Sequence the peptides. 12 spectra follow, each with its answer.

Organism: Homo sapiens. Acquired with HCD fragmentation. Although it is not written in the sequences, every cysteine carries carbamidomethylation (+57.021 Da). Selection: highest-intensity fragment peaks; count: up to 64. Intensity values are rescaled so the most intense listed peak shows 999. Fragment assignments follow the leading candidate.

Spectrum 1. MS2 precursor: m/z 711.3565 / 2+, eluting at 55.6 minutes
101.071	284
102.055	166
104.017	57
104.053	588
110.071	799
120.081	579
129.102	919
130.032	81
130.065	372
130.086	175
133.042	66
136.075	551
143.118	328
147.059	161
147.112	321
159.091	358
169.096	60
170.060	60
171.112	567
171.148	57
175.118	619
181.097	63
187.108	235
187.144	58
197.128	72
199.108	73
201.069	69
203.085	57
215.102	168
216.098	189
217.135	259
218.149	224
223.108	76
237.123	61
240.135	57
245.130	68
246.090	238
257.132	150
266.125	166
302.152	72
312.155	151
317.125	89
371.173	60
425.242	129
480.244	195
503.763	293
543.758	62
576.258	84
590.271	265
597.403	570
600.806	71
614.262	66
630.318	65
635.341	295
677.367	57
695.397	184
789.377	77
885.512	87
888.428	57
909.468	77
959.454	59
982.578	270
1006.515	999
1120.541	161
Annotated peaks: immonium M = 104.05 | immonium F = 120.08 | y1-H2O = 129.10 | y1-NH3 = 130.09 | a2 = 143.12 | y1 = 147.11 | b2 = 171.11 | y2 = 218.15 | b3 = 302.15 | internal AMN = 317.13 | y4 = 480.24 | y9²⁺ = 503.76 | y8 = 909.47 | y9 = 1006.52
Candidates, best first:
  VAMNPTNTIFDAK (very strong)

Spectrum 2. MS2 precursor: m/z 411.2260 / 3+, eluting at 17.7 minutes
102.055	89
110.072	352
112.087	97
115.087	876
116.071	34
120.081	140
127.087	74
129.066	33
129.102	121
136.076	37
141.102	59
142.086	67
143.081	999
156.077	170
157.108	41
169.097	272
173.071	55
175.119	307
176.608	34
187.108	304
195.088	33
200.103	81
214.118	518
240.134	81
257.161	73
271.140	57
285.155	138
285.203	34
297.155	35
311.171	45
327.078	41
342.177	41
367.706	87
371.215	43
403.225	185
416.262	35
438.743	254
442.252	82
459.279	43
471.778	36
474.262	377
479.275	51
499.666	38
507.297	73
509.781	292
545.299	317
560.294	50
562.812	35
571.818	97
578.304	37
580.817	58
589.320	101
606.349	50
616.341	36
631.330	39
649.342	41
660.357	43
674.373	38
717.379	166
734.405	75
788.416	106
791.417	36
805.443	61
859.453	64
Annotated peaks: immonium R-NH3 = 112.09 | a2 = 115.09 | immonium F = 120.08 | internal AG = 129.07 | b2 = 143.08 | y1-H2O = 157.11 | y1 = 175.12 | internal AAG = 200.10 | b3 = 214.12 | a4 = 257.16 | internal AAAG = 271.14 | b4 = 285.16 | y7²⁺ = 367.71 | y3-NH3 = 371.22 | y8²⁺ = 403.23 | y9²⁺ = 438.74 | y4-NH3 = 442.25 | y4 = 459.28 | y10²⁺ = 474.26 | y11²⁺ = 509.78 | y12²⁺ = 545.30 | y13²⁺ = 580.82 | y5-NH3 = 589.32 | y5 = 606.35 | precursor²⁺ = 616.34 | y6-NH3 = 660.36 | y7-NH3 = 717.38 | y7 = 734.41 | y8-NH3 = 788.42 | y8 = 805.44 | y9-NH3 = 859.45
Candidates, best first:
  AAAAAAAGAFAGRR (very strong)

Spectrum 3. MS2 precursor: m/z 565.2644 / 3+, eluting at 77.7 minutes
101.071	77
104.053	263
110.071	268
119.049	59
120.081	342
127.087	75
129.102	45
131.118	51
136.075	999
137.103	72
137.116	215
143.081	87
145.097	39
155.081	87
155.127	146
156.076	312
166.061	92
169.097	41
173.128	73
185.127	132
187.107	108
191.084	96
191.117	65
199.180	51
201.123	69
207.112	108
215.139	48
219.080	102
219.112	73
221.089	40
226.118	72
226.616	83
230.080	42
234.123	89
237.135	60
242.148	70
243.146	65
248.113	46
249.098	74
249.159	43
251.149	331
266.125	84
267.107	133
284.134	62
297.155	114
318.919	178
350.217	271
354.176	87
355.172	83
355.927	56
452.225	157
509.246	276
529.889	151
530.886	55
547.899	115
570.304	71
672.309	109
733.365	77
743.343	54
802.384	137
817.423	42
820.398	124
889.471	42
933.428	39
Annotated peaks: immonium Q = 101.07 | immonium M = 104.05 | immonium H = 110.07 | internal GP-CO = 127.09 | immonium Y = 136.08 | internal GP = 155.08 | y1 = 156.08 | internal PA = 169.10 | internal SM-CO = 191.08 | internal SM = 219.08 | internal GPA = 226.12 | y4²⁺ = 226.62 | internal HV = 237.14 | b2 = 251.15 | y2-H2O = 266.13 | y2-NH3 = 267.11 | y2 = 284.13 | internal PAQ = 297.16 | b3 = 350.22 | internal GPAQ = 354.18 | y3 = 355.17 | y4 = 452.23 | y5 = 509.25 | b5 = 570.30 | y6 = 672.31 | b6 = 733.37 | y7 = 743.34 | b7-H2O = 802.38 | b7 = 820.40 | b8-H2O = 933.43
Candidates, best first:
  IHVYGYSMAYGPAQH (very strong)

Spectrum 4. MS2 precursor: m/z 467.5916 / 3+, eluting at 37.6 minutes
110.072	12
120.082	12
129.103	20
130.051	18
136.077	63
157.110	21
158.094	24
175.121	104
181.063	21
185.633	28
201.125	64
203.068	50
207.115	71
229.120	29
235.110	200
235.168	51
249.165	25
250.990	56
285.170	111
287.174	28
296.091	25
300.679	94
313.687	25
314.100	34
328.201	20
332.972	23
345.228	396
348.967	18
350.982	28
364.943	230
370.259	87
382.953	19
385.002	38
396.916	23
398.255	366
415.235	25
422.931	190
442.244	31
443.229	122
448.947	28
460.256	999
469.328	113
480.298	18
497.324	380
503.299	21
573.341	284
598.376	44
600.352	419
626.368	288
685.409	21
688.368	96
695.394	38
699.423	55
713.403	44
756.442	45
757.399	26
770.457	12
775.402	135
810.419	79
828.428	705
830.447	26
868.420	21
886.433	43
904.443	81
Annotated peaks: y1-H2O = 157.11 | y1-NH3 = 158.09 | y1 = 175.12 | internal VE-CO = 201.13 | internal SD = 203.07 | internal VE = 229.12 | b4²⁺ = 249.17 | b2 = 285.17 | y5²⁺ = 287.17 | b5²⁺ = 313.69 | y3-NH3 = 328.20 | y3 = 345.23 | a3 = 370.26 | b3 = 398.26 | y4-H2O = 442.24 | y4-NH3 = 443.23 | y4 = 460.26 | a4 = 469.33 | b4-NH3 = 480.30 | b4 = 497.32 | y5 = 573.34 | a5 = 598.38 | b5 = 626.37 | a6 = 685.41 | y6 = 688.37 | b6-H2O = 695.39 | b6 = 713.40 | y7 = 775.40 | b7-H2O = 810.42 | b7 = 828.43 | y8-H2O = 886.43 | y8 = 904.44
Candidates, best first:
  RQLVESDIN(+0.98)GLR (very strong)

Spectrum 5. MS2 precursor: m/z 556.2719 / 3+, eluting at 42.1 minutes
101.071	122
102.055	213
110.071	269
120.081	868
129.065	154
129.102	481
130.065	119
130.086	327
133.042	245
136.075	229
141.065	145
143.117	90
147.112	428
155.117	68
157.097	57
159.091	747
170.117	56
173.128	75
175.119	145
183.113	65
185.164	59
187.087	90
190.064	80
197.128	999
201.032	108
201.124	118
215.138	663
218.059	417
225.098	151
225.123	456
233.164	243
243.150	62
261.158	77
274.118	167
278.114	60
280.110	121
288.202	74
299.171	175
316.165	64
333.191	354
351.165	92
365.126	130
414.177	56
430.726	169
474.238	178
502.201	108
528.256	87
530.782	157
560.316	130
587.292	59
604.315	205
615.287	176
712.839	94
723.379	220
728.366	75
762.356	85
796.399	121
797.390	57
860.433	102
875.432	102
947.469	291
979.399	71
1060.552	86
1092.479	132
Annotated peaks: a1 = 102.06 | immonium H = 110.07 | immonium F = 120.08 | y1-H2O = 129.10 | y1-NH3 = 130.09 | immonium C(cam) = 133.04 | immonium Y = 136.08 | y1 = 147.11 | immonium W = 159.09 | internal LS-CO = 173.13 | internal LS-H2O = 183.11 | internal GC-CO = 190.06 | internal LS = 201.12 | a2 = 215.14 | internal GC = 218.06 | internal SH = 225.10 | b2-H2O = 225.12 | internal FL-CO = 233.16 | internal FL = 261.16 | internal YN = 278.11 | y2-NH3 = 316.17 | y2 = 333.19 | internal GCF = 365.13 | y6²⁺ = 430.73 | y7²⁺ = 474.24 | internal SHYN = 502.20 | internal HYNI = 528.26 | y8²⁺ = 530.78 | y4 = 560.32 | y9²⁺ = 604.32 | y11²⁺ = 712.84 | y5 = 723.38 | y6 = 860.43 | y7 = 947.47 | y8 = 1060.55
Candidates, best first:
  ELGCFLSHYNIWK (very strong)

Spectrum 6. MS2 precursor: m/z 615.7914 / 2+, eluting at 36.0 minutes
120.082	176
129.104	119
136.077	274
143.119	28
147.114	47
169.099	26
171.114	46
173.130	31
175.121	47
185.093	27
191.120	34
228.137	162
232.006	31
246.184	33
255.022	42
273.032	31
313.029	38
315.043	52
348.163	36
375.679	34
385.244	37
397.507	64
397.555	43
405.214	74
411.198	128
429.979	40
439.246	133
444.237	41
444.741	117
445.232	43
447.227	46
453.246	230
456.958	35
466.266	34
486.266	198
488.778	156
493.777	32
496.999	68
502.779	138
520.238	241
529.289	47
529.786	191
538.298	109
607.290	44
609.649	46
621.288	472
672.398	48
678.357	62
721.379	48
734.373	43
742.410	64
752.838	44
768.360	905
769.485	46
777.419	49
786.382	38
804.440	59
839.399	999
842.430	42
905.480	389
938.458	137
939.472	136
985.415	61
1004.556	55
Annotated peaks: immonium F = 120.08 | immonium Y = 136.08 | internal VA-CO = 143.12 | internal VA = 171.11 | y1 = 175.12 | y6-H2O²⁺ = 375.68 | y3 = 405.21 | y7-H2O²⁺ = 411.20 | y4 = 520.24 | y5 = 621.29 | y6 = 768.36 | y7 = 839.40
Candidates, best first:
  (+42.01)-SYVAFTDTER (very strong)

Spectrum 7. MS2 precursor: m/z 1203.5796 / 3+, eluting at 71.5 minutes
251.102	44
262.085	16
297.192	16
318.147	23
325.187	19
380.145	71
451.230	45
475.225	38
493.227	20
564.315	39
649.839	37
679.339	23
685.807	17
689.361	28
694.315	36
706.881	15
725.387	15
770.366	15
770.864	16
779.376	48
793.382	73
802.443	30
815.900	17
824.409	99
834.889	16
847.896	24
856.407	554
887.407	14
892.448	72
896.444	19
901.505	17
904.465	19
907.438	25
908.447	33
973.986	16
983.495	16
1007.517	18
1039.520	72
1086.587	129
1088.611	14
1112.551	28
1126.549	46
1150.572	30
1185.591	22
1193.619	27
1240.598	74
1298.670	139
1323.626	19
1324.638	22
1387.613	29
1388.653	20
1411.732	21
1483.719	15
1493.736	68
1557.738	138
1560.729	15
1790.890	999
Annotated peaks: internal SY = 251.10 | internal SYE = 380.15 | y4 = 475.23 | internal SYEL = 493.23 | y12²⁺ = 649.84 | y6 = 689.36 | y7 = 802.44 | y8 = 901.51 | y17²⁺ = 973.99 | y10 = 1086.59 | y12 = 1298.67 | y13 = 1411.73 | y16 = 1790.89
Candidates, best first:
  (+42.01)-FEQEMVRAAASSSPERSYELPDGQVITIGNER (strong)

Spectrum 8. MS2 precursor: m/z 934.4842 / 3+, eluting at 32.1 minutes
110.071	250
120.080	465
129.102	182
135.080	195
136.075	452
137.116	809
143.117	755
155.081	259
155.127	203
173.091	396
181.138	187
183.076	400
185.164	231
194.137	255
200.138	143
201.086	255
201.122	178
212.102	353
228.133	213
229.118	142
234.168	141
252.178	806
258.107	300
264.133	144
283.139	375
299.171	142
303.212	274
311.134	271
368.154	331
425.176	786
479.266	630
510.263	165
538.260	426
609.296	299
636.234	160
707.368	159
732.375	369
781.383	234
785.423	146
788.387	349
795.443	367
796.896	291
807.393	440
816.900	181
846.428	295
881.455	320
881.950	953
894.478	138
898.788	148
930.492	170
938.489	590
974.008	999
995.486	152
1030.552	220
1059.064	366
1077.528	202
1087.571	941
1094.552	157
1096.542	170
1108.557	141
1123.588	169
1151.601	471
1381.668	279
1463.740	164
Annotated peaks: immonium F = 120.08 | y1-H2O = 129.10 | internal GGL = 228.13 | internal EAG = 258.11 | b2-NH3 = 283.14 | internal AGGL = 299.17 | y2 = 303.21 | y13²⁺ = 732.38 | y6 = 781.38 | y14-NH3²⁺ = 788.39 | y14²⁺ = 796.90 | y15²⁺ = 846.43 | b19-NH3²⁺ = 881.46 | y16²⁺ = 881.95 | y17²⁺ = 938.49 | y18²⁺ = 974.01 | y19²⁺ = 1030.55 | y20²⁺ = 1059.06 | y21²⁺ = 1087.57 | y9 = 1094.55 | y23²⁺ = 1151.60 | y13 = 1463.74
Candidates, best first:
  (+42.01)-TREAGAGGLAIAVEGPSKAEISFEDRK (very strong)

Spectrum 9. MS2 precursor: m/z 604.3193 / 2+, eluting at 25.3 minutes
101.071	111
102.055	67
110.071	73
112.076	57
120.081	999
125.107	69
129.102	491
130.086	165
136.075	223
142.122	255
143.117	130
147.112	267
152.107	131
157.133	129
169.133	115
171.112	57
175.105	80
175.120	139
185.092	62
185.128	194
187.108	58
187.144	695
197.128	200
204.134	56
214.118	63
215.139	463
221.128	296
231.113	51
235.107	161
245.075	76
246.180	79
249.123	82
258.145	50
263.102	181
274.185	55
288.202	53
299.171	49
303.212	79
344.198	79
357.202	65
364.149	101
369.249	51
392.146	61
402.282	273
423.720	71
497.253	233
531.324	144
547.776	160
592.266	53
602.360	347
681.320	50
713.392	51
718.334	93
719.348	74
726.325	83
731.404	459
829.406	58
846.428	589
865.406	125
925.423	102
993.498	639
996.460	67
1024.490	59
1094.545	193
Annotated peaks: immonium E = 102.06 | immonium F = 120.08 | y1-H2O = 129.10 | y1-NH3 = 130.09 | y1 = 147.11 | a2 = 187.14 | b2-H2O = 197.13 | b2 = 215.14 | internal TF-CO = 221.13 | internal TF-H2O = 231.11 | internal FD-CO = 235.11 | internal DE = 245.08 | internal TF = 249.12 | internal FD = 263.10 | y2 = 303.21 | b3-H2O = 344.20 | y6-H2O²⁺ = 357.20 | internal TFD = 364.15 | internal FDE = 392.15 | y3 = 402.28 | y7²⁺ = 423.72 | y8²⁺ = 497.25 | y4 = 531.32 | y9²⁺ = 547.78 | y5 = 602.36 | y6-H2O = 713.39 | y6 = 731.40 | y7-NH3 = 829.41 | y7 = 846.43 | y8 = 993.50 | y9 = 1094.55
Candidates, best first:
  LTFDEAEVRK (very strong)

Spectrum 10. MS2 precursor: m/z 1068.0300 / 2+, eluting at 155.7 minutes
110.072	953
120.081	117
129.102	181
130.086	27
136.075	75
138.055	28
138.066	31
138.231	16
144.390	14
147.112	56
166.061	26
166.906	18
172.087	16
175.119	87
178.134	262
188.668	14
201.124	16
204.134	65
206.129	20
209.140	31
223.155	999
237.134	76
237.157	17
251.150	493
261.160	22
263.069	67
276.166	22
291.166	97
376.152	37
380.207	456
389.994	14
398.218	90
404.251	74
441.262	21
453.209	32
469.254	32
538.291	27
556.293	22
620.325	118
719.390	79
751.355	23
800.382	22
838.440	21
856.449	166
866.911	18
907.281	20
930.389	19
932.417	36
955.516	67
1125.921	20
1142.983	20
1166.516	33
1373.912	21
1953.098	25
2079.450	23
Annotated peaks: immonium H = 110.07 | immonium F = 120.08 | y1-H2O = 129.10 | y1-NH3 = 130.09 | y1 = 147.11 | internal VT = 201.12 | y2 = 204.13 | internal VH-CO = 209.14 | a2 = 223.16 | internal VH = 237.13 | b2 = 251.15 | internal IF = 261.16 | y3 = 291.17 | b3-H2O = 380.21 | b3 = 398.22 | y4 = 404.25 | a4 = 441.26 | internal HVTD = 453.21 | b4 = 469.25 | b5 = 556.29 | y6 = 620.33 | y7 = 719.39 | b7-NH3 = 800.38 | y8-H2O = 838.44 | y8 = 856.45 | b8 = 932.42 | y9 = 955.52
Candidates, best first:
  HIFASFNDTFVHVTDLSGK (very strong)

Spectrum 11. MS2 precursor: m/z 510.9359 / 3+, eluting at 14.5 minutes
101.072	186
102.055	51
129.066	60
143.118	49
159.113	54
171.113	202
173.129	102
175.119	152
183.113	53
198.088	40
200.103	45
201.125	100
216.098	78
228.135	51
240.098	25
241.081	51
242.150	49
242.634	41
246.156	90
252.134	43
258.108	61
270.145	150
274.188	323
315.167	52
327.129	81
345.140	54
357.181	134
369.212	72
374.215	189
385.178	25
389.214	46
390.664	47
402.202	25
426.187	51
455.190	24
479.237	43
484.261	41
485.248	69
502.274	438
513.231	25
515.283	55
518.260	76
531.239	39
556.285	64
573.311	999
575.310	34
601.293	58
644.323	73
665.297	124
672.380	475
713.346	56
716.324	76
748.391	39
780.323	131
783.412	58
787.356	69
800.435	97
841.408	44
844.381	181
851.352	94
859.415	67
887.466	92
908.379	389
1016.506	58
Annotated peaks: immonium Q = 101.07 | immonium E = 102.06 | internal VA-CO = 143.12 | internal VA = 171.11 | a2 = 173.13 | y1 = 175.12 | b2-H2O = 183.11 | internal SQ-H2O = 198.09 | internal AQ = 200.10 | b2 = 201.13 | internal SQ = 216.10 | internal VQ = 228.14 | internal QE-H2O = 240.10 | y2 = 246.16 | internal QE = 258.11 | b3-H2O = 270.15 | internal SVQ = 315.17 | internal QES-H2O = 327.13 | internal QES = 345.14 | b4-H2O = 369.21 | y3 = 374.22 | y4-H2O = 484.26 | y4-NH3 = 485.25 | y4 = 502.27 | b5 = 515.28 | y5-NH3 = 556.29 | y5 = 573.31 | b6 = 644.32 | y6 = 672.38 | b7-H2O = 713.35 | y7-NH3 = 783.41 | y7 = 800.44 | b8-H2O = 841.41 | b8 = 859.42 | y8 = 887.47 | y9 = 1016.51
Candidates, best first:
  LSSVQESQVAQQAR (very strong)

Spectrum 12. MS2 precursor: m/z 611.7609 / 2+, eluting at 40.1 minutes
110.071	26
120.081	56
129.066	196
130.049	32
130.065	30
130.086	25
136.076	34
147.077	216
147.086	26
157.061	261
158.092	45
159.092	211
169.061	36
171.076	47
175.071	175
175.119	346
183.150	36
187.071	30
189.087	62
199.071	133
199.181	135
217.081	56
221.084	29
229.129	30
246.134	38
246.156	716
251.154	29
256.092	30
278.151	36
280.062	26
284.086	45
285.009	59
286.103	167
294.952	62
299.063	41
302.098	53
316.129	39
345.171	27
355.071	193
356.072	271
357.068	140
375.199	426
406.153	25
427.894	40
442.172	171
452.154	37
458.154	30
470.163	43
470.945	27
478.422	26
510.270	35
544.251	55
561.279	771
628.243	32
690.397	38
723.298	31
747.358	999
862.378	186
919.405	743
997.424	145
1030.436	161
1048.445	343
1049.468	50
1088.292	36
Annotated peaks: a2 = 147.08 | b2-H2O = 157.06 | y1-NH3 = 158.09 | immonium W = 159.09 | internal EG-H2O = 169.06 | b2 = 175.07 | y1 = 175.12 | internal EG = 187.07 | internal SE-CO = 189.09 | internal SE-H2O = 199.07 | internal SE = 217.08 | y2-NH3 = 229.13 | y2 = 246.16 | internal EGD-H2O = 284.09 | b3-H2O = 286.10 | internal EGD = 302.10 | internal WE = 316.13 | y3 = 375.20 | b5-H2O = 458.15 | y4-NH3 = 544.25 | y4 = 561.28 | y5 = 747.36 | y6 = 862.38 | y7 = 919.41 | y8-H2O = 1030.44 | y8 = 1048.45
Candidates, best first:
  SSEGDWWEAR (very strong)